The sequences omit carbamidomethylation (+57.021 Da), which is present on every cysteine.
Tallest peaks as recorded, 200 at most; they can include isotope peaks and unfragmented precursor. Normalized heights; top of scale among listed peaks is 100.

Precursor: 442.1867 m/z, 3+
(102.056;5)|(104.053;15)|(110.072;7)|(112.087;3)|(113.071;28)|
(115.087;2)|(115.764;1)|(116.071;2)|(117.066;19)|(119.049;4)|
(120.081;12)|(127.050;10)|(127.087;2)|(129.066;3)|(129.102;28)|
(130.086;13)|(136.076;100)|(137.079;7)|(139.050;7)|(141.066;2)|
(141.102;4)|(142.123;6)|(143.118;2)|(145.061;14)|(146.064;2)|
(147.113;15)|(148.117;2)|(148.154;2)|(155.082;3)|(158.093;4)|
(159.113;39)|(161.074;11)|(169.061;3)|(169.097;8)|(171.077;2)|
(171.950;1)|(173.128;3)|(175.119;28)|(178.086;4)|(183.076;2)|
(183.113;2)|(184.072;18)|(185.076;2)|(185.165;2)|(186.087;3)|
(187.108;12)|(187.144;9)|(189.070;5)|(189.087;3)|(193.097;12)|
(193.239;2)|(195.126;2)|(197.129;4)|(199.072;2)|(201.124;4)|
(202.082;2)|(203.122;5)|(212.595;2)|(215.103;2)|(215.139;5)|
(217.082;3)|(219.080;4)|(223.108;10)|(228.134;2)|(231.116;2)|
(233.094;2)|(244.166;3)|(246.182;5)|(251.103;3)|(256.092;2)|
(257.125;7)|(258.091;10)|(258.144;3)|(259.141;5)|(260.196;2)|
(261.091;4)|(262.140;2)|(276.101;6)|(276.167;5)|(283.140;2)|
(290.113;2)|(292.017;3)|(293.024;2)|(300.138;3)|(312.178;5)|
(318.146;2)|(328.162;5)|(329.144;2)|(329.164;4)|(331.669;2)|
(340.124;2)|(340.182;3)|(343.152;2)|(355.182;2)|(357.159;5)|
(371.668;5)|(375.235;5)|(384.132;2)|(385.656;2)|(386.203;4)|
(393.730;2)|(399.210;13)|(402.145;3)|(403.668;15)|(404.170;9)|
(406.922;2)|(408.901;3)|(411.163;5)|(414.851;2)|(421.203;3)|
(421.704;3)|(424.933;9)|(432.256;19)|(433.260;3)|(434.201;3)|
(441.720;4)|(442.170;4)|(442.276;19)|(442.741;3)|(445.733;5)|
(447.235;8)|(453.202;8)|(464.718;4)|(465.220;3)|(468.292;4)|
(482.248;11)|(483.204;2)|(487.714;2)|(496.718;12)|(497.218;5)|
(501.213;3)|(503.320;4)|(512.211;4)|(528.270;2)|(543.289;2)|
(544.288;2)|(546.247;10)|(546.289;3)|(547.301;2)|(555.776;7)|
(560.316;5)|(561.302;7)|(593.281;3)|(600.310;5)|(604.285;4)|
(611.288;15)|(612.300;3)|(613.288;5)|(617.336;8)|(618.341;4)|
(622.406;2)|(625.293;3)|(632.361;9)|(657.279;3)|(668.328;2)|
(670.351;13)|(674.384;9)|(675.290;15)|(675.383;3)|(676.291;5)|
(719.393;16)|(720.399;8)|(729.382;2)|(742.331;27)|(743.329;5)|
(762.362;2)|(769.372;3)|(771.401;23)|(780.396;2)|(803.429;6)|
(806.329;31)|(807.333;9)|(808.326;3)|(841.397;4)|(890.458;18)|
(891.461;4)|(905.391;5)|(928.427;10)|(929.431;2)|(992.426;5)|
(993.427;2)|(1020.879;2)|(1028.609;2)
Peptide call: GSGMSVMEM(ox)SHR, probability 0.99
Mods: oxidation on M9
Formula: C50H85N17O19S3
Theoretical neutral mass: 1323.5370 Da
Mass error: +1.0 ppm
Matched intensity: 33%
Backbone bonds with an ion: 10 of 11
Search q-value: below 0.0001
Observed mass: 1323.538 Da
Order not fixed by the main ion series: G1-S2
Peak assignments:
y1: 175.119
y2: 312.178
y3: 399.210
y4: 546.247
y5: 675.290
y6: 806.329
y6^2: 403.668
y7: 905.391
y7^2: 453.202
y8: 992.426
y8^2: 496.718
b2: 145.061
b3: 202.082
y1-NH3: 158.093
y4-CH4SO: 482.248
y5-CH4SO: 611.288
y5-H2O: 657.279
y5-H2O^2: 329.144
y6-CH4SO: 742.331
y6-CH4SO^2: 371.668
y7-CH4SO: 841.397
y7-CH4SO^2: 421.203
y8-CH4SO: 928.427
y8-CH4SO^2: 464.718
y8-H2O^2: 487.714
b2-H2O: 127.050
b3-H2O: 184.072
b5-H2O: 402.145
b6-H2O: 501.213
a2: 117.066
int SGM-H2O: 258.091
int SGM: 276.101
int MSV-H2O: 300.138
int MSV: 318.146
immonium E: 102.056
immonium M: 104.053
immonium H: 110.072
immonium R-NH3: 112.087
b2 isotope: 146.064
b3-H2O isotope: 185.076
y6^2 isotope: 404.170
y7-CH4SO^2 isotope: 421.704
y8-CH4SO^2 isotope: 465.220
y8^2 isotope: 497.218
y5 isotope: 676.291
y6-CH4SO isotope: 743.329
y6 isotope: 807.333
y8-CH4SO isotope: 929.431
y8 isotope: 993.427

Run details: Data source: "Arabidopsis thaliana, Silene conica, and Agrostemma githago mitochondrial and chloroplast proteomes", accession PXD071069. Sample conditions: organism: Arabidopsis thaliana; strain: Col-0; material: purified chloroplasts from rosette leaves; time: about 9 weeks after sowing; medium: potting mix, short day (10 h light); extract: PreOmics iST lysis, S-trap tryptic digest. For digestion, trypsin was used. MS instrument: Q Exactive HF | fragmentation: HCD.